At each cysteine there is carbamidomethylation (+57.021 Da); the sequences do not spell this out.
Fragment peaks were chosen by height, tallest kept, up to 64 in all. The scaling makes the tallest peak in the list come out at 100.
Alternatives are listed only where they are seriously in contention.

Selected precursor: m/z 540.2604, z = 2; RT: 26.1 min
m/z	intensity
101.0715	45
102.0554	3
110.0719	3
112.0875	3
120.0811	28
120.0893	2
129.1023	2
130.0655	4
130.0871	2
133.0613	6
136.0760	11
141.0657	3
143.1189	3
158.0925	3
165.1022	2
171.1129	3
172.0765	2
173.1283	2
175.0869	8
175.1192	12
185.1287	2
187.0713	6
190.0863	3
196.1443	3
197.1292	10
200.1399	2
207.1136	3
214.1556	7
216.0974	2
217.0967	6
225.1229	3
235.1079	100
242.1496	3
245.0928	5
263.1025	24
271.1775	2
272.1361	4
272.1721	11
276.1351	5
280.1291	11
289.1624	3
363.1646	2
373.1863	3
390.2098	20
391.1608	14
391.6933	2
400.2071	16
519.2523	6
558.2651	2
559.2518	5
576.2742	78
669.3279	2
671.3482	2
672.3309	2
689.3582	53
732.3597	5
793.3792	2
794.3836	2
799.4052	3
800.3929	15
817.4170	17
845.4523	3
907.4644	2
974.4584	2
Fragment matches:
y1 +R	175.1192
y2 +N	289.1624
y3 +T	390.2098
y4 +E	519.2523
y5 +G	576.2742
y6 +L	689.3582
y7 +Q	817.4170
b2 +DF	263.1025
b3 +Q	391.1608
y1-NH3	158.0925
y2-NH3	272.1361
y3-NH3	373.1863
y5-H2O	558.2651
y5-NH3	559.2518
y5-NH3++	280.1291
y6-H2O	671.3482
y6-NH3	672.3309
y7-H2O	799.4052
y7-NH3	800.3929
y7-H2O++	400.2071
b2-H2O	245.0928
a2	235.1079
a3	363.1646
internal-LG-CO	143.1189
internal-LG	171.1129
internal-GE	187.0713
internal-QL-CO	214.1556
internal-TN	216.0974
internal-QL	242.1496
internal-FQ	276.1351
immonium Q	101.0715
immonium E	102.0554
immonium R-NH3	112.0875
immonium F	120.0811
Putative peptide: DFQLGETNR
Estimated confidence: very high, 99%
Modifications: none; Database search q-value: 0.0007; Precursor neutral mass: 1078.506 Da; Stretches of unproven order: D1-F2

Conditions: Peptides were generated by digestion with trypsin. Fragmentation was carried out by HCD, with Q Exactive HF as the instrument.